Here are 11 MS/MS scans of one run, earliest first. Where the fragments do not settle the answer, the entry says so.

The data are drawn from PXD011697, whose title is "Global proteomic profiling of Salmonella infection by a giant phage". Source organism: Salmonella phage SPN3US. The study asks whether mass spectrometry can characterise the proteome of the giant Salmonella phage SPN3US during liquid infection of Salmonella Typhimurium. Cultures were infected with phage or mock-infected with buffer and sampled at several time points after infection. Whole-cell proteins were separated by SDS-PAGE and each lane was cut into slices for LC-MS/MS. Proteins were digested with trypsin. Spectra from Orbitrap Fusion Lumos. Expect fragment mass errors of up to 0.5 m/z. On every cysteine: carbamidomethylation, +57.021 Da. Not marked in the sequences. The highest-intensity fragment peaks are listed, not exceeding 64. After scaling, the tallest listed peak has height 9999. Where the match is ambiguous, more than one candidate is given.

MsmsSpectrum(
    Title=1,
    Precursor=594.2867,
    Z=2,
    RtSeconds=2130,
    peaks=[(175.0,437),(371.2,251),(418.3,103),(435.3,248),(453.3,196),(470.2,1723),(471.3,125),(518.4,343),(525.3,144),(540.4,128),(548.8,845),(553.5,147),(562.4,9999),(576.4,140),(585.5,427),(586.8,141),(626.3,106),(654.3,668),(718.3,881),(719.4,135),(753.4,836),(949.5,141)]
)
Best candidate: M(ox)MRPGEPPTR
Estimated confidence: 50%
Not ruled out: MM(ox)RPGEPPTR - 35%
Same sequence; the site is what is uncertain.
Fragment annotation (best match): 175.0 [y1+], 435.3 [b3+], 470.2 [y4+], 471.3 [y4+ iso1], 585.5 [precursor-H2O++], 718.3 [b6+], 719.4 [b6+ iso1], 753.4 [y7+]

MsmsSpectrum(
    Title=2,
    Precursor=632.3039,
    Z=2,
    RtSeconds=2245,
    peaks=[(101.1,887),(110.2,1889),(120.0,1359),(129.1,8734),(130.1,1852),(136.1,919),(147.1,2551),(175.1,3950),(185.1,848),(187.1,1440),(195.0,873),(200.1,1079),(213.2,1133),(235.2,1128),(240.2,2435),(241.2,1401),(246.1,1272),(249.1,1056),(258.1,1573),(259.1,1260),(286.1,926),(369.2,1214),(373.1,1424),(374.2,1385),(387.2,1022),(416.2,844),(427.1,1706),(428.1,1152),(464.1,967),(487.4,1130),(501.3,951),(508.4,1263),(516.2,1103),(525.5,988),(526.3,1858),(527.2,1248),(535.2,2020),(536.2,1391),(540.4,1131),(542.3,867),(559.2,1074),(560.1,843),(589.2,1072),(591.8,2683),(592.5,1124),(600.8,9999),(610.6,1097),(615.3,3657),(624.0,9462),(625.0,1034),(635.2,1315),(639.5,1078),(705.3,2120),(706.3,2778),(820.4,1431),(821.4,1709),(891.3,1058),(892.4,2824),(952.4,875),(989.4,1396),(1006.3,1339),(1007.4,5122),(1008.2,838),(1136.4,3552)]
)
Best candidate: KEDADAVASAMR
Estimated confidence: 99%
Calculated mass: 1262.5925 Da | Mass error: +0.6 ppm | Intensity explained: 18%
Fragment annotation: 101.1 [a1+], 175.1 [y1+], 258.1 [b2+], 373.1 [b3+], 416.2 [a4+], 427.1 [b4-NH3+], 464.1 [y4+], 535.2 [y5+], 559.2 [b5+], 705.3 [y7+], 820.4 [y8+], 891.3 [y9+], 989.4 [y10-NH3+], 1006.3 [y10+]

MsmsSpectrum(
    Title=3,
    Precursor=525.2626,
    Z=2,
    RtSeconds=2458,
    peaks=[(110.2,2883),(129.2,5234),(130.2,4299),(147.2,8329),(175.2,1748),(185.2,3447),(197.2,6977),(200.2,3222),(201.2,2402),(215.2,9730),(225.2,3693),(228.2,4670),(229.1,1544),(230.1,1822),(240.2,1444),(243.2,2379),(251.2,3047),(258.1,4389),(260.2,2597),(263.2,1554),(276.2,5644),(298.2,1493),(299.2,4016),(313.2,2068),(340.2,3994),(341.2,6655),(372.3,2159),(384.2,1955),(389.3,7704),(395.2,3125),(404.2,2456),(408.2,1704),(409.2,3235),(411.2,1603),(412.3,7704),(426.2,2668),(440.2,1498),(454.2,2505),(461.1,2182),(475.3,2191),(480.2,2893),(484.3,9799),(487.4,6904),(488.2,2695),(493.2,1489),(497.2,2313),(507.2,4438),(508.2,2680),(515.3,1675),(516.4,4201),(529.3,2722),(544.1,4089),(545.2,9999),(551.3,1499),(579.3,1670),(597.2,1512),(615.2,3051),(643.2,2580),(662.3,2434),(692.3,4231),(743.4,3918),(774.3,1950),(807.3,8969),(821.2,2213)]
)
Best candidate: ELDM(ox)GVLEK
Estimated confidence: 99%
Calculated mass: 1048.5111 Da | Mass error: -0.4 ppm | Intensity explained: 34%
Fragment annotation: 147.2 [y1+], 215.2 [a2+], 225.2 [b2-H2O+], 243.2 [b2+], 276.2 [y2+], 340.2 [b3-H2O+], 372.3 [y3-NH3+], 389.3 [y3+], 404.2 [y7++], 516.4 [precursor-H2O++], 545.2 [y5+], 643.2 [b6-H2O+], 692.3 [y6+], 774.3 [b7+], 807.3 [y7+]

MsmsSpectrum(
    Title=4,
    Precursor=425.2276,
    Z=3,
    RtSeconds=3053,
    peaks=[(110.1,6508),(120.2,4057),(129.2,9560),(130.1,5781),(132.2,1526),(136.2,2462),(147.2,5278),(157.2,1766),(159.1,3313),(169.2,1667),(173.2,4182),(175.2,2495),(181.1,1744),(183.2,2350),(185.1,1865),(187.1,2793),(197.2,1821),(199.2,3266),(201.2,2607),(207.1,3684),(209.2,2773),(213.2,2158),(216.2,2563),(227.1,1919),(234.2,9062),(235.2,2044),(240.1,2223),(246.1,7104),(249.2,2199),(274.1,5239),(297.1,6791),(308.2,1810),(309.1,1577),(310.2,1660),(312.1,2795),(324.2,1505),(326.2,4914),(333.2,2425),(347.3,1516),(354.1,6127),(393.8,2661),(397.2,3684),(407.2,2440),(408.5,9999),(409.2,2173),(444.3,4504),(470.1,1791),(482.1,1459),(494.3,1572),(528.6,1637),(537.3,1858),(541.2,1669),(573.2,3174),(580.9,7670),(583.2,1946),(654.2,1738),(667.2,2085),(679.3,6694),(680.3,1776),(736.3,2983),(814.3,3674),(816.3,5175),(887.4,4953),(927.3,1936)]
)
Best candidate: ISWAHGQFISK
Estimated confidence: 99%
Calculated mass: 1272.6615 Da | Mass error: -0.4 ppm | Intensity explained: 41%
Fragment annotation: 110.1 [Imm-H], 120.2 [Imm-F], 147.2 [y1+], 159.1 [Imm-W], 173.2 [a2+], 201.2 [b2+], 216.2 [y2-H2O+], 234.2 [y2+], 312.1 [y5++], 347.3 [y3+], 408.5 [y7++], 444.3 [y8++], 494.3 [y4+], 537.3 [y9++], 580.9 [y10++], 679.3 [y6+], 680.3 [y6+ iso1], 816.3 [y7+], 887.4 [y8+], 927.3 [b8+]

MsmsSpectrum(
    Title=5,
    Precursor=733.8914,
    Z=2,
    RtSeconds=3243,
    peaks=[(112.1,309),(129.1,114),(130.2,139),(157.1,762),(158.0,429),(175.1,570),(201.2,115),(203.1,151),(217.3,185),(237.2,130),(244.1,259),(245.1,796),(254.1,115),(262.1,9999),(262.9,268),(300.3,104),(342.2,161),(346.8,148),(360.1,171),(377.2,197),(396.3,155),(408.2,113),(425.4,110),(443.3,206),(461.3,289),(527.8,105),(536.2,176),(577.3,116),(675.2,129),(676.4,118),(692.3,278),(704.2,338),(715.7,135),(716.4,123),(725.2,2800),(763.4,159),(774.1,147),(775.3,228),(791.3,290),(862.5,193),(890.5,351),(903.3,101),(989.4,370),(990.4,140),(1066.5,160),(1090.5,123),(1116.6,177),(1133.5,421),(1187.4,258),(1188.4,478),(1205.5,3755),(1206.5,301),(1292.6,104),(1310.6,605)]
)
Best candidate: RPFYQVVVTDSR
Estimated confidence: 99%
Calculated mass: 1465.7678 Da | Mass error: +0.3 ppm | Intensity explained: 70%
Fragment annotation: 157.1 [y1-H2O+], 175.1 [y1+], 244.1 [y2-H2O+], 245.1 [y2-NH3+], 262.1 [y2+], 443.3 [y8-H2O++], 461.3 [y4-NH3+], 577.3 [y5+], 692.3 [b5+], 775.3 [y7+], 791.3 [b6+], 890.5 [b7+], 989.4 [b8+], 990.4 [b8+ iso1], 1090.5 [b9+], 1187.4 [b10-H2O+], 1188.4 [b10-NH3+], 1205.5 [b10+], 1206.5 [b10+ iso1], 1310.6 [y11+]

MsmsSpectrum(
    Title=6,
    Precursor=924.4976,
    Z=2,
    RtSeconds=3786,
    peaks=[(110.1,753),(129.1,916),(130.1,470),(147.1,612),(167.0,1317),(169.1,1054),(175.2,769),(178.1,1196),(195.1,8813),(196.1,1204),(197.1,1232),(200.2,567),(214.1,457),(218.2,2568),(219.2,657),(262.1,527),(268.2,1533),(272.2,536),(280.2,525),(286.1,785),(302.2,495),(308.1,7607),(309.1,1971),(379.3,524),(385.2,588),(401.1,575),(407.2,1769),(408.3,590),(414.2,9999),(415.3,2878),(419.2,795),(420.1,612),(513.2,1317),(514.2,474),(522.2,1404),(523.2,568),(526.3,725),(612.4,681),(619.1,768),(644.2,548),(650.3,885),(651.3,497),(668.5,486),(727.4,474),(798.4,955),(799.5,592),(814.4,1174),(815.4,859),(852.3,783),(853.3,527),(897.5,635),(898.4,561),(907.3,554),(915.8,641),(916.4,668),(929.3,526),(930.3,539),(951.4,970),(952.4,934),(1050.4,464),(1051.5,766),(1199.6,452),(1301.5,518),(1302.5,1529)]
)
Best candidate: GHIVDQSDVVADVVPVAK
Estimated confidence: 99%
Calculated mass: 1846.9789 Da | Mass error: +1.0 ppm | Intensity explained: 65% | Protein's organism: Salmonella phage
Fragment annotation: 110.1 [Imm-H], 129.1 [y1-H2O+], 147.1 [y1+], 167.0 [a2+], 195.1 [b2+], 200.2 [y2-H2O+], 218.2 [y2+], 280.2 [a3+], 308.1 [b3+], 379.3 [a4+], 407.2 [b4+], 408.3 [b4+ iso1], 414.2 [y4+], 415.3 [y4+ iso1], 513.2 [y5+], 514.2 [y5+ iso1], 522.2 [b5+], 523.2 [b5+ iso1], 612.4 [y6+], 650.3 [b6+], 651.3 [b6+ iso1], 727.4 [y7+], 798.4 [y8+], 799.5 [y8+ iso1], 852.3 [b8+], 853.3 [b8+ iso1], 897.5 [y9+], 951.4 [b9+], 1050.4 [b10+]

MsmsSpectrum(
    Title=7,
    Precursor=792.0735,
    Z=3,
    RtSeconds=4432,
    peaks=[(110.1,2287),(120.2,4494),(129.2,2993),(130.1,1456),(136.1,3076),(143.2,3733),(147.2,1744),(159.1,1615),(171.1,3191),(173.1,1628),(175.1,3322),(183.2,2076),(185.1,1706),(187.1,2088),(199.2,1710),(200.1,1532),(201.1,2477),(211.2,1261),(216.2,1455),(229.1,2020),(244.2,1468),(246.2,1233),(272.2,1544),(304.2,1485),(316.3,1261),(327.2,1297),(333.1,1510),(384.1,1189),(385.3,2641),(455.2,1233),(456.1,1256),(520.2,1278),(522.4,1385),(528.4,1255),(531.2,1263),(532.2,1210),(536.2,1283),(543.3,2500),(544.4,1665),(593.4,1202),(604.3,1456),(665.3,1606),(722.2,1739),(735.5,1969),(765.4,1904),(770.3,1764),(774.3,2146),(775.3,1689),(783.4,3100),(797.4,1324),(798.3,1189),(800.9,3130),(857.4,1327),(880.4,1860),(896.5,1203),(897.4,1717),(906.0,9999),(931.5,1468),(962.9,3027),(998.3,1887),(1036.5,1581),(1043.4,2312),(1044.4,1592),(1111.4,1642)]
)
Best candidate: AVIDEQHVLQVVYSKEEMTR
Estimated confidence: 90%
Calculated mass: 2373.1998 Da | Mass error: -0.5 ppm | Intensity explained: 21% | Protein's organism: Salmonella phage
Fragment annotation: 110.1 [Imm-H], 136.1 [Imm-Y], 143.2 [a2+], 171.1 [b2+], 175.1 [y1+], 333.1 [y5++], 528.4 [b5+ or y13+++], 536.2 [y4+], 665.3 [y5+], 880.4 [y7+], 1043.4 [y8+], 1044.4 [y8+ iso1]

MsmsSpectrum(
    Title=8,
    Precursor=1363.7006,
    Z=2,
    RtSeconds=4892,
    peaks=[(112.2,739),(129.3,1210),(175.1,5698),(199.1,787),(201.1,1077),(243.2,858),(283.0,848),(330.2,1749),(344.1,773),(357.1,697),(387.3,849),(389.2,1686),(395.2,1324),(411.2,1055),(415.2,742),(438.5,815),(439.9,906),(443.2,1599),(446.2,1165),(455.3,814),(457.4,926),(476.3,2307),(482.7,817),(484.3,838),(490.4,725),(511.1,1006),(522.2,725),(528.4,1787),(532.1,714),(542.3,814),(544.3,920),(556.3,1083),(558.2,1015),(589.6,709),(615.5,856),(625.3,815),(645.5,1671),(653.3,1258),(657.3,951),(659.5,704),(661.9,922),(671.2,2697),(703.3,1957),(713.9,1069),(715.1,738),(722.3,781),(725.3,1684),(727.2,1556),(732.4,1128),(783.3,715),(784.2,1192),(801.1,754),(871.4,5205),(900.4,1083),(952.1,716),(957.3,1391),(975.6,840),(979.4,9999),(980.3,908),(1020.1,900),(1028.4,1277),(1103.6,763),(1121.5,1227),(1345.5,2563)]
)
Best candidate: VTELLDLVGLGDKHDSYPANLSGGQK
Estimated confidence: 90%
Calculated mass: 2725.3923 Da | Mass error: -2.1 ppm | Intensity explained: 31%
Fragment annotation: 201.1 [b2+], 330.2 [b3+], 389.2 [y4+], 415.2 [a4+], 443.2 [b4+], 476.3 [y5+], 528.4 [a5+], 556.3 [b5+], 653.3 [b6-H2O+], 671.2 [b6+], 703.3 [y7+], 784.2 [b7+], 871.4 [y9+], 1028.4 [y20++], 1103.6 [y11-H2O+], 1121.5 [y11+]

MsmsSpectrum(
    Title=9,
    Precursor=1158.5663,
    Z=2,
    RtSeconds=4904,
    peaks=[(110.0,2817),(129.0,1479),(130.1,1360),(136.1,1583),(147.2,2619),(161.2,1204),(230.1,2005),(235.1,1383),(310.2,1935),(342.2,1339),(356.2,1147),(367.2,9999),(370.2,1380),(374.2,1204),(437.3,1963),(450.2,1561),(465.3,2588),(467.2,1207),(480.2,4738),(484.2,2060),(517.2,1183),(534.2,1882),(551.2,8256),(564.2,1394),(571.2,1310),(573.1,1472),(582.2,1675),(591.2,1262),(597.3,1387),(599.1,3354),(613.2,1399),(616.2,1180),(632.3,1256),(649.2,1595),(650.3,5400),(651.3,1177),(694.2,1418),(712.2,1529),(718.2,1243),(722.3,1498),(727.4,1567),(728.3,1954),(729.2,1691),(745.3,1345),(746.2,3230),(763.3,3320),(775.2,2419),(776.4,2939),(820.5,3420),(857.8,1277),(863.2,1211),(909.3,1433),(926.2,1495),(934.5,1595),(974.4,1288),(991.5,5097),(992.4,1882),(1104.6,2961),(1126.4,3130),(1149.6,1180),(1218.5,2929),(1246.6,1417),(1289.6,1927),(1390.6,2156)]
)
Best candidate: NDGTNNFYTANLGNGIVAIGYK
Estimated confidence: 99%
Calculated mass: 2315.1182 Da | Mass error: -0.1 ppm | Intensity explained: 61%
Fragment annotation: 129.0 [y1-H2O+], 136.1 [Imm-Y], 147.2 [y1+], 230.1 [b2+], 310.2 [y2+], 367.2 [y3+], 370.2 [b4-H2O+], 480.2 [y4+], 484.2 [b5-H2O+], 534.2 [y5-NH3+], 551.2 [y5+], 599.1 [b6-NH3+], 616.2 [b6+], 632.3 [y6-H2O+], 650.3 [y6+], 651.3 [y6+ iso1], 745.3 [b7-H2O+ or y7-H2O+], 746.2 [b7-NH3+], 763.3 [b7+], 820.5 [y8+], 909.3 [b8-NH3+], 926.2 [b8+], 934.5 [y9+], 974.4 [y10-NH3+], 991.5 [y10+], 992.4 [y10+ iso1], 1104.6 [y11+], 1149.6 [precursor-H2O++], 1218.5 [y12+], 1289.6 [y13+], 1390.6 [y14+]

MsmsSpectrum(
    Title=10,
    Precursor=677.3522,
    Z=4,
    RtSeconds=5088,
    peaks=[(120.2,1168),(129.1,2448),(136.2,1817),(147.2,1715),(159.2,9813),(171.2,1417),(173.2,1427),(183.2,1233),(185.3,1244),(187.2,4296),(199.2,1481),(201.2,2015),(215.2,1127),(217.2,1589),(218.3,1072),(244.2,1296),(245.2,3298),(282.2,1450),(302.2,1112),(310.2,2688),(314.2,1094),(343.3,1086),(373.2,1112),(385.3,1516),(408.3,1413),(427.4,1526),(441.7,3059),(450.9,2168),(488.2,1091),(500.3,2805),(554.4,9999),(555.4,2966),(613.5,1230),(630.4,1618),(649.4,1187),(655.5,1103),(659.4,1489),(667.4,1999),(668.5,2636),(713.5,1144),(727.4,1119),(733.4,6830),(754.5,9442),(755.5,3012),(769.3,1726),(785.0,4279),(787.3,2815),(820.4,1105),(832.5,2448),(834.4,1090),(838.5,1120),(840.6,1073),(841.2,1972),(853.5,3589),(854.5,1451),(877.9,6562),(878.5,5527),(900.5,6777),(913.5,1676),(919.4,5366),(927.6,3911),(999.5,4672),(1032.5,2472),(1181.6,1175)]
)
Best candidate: SVDEQDDKPLKVEGVDVVSLPFYK
Estimated confidence: 90%
Calculated mass: 2705.3800 Da | Mass error: -0.1 ppm | Intensity explained: 43%
Fragment annotation: 120.2 [Imm-F], 129.1 [y1-H2O+], 136.2 [Imm-Y], 147.2 [y1+], 159.2 [a2+], 187.2 [b2+], 302.2 [b3+], 310.2 [y2+], 427.4 [y7++], 554.4 [y4+], 555.4 [y4+ iso1], 649.4 [y5-H2O+], 667.4 [y5+], 754.5 [y6+], 755.5 [y6+ iso1], 820.4 [b15++], 853.5 [y7+], 854.5 [y7+ iso1], 877.9 [b16++], 927.6 [b17++]

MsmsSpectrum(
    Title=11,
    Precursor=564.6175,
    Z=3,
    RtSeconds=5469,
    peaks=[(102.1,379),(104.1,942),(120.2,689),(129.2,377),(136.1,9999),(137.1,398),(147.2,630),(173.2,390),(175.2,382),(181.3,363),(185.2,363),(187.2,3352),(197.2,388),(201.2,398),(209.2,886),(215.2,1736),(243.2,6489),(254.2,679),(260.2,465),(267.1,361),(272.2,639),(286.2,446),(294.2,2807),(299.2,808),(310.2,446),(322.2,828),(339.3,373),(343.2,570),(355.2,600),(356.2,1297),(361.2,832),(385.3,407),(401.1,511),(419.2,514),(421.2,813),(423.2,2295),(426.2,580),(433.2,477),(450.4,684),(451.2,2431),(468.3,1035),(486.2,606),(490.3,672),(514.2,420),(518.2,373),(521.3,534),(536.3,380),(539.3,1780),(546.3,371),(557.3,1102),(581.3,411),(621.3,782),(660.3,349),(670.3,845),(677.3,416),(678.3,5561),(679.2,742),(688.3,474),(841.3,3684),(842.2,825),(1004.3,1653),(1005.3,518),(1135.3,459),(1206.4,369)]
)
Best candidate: TLASIAMYYGMETIK
Estimated confidence: 99%
Calculated mass: 1690.8310 Da | Mass error: -0.2 ppm | Intensity explained: 69% | Protein's organism: Salmonella phage
Fragment annotation: 104.1 [Imm-M], 136.1 [Imm-Y], 147.2 [y1+], 181.3 [y3++], 187.2 [a2+], 197.2 [b2-H2O+], 215.2 [b2+], 243.2 [y2-NH3+], 260.2 [y2+], 286.2 [b3+], 343.2 [y3-H2O+], 355.2 [b4-H2O+], 361.2 [y3+], 421.2 [y7++], 426.2 [b8++], 468.3 [b5-H2O+], 486.2 [b5+], 490.3 [y4+], 536.3 [b10++], 539.3 [b6-H2O+], 557.3 [b6+], 621.3 [y5+], 670.3 [b7-H2O+], 678.3 [y6+], 679.2 [y6+ iso1], 688.3 [b7+], 841.3 [y7+], 842.2 [y7+ iso1], 1004.3 [y8+], 1005.3 [y8+ iso1], 1135.3 [y9+], 1206.4 [y10+]